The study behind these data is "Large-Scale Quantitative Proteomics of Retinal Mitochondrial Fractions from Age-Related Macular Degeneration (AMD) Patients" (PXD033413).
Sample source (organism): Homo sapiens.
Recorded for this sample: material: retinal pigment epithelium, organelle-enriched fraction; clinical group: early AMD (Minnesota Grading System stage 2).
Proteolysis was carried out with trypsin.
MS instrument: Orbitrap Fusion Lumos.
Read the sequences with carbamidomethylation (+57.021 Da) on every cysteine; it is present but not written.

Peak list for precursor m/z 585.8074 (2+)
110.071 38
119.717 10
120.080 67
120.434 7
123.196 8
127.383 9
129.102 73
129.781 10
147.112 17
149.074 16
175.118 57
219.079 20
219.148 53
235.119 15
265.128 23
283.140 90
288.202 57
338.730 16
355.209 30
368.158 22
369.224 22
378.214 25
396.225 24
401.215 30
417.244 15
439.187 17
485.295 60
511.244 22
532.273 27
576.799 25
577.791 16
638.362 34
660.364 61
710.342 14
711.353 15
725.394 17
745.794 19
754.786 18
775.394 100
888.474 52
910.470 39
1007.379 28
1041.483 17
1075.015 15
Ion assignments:
* 175.12 = y1
* 265.13 = b3-H2O
* 283.14 = b3
* 288.20 = y2
* 378.21 = b4-H2O
* 396.23 = b4
* 417.24 = y3
* 511.24 = b5
* 532.27 = y4
* 576.80 = precursor-H2O(2+)
* 660.36 = y5
* 775.39 = y6
* 888.47 = y7
Sequences that fit:
  D(-h2o)GKLDKDEIR [0.85]
Chemical formula: C49H83N15O18 | Matched intensity: 43% | Bond coverage: 7 of 9 | Protein match: Reticulocalbin-1 (RCN1, Q15293) | Measured neutral mass: 1169.600 Da | Order taken from the database: D1-K3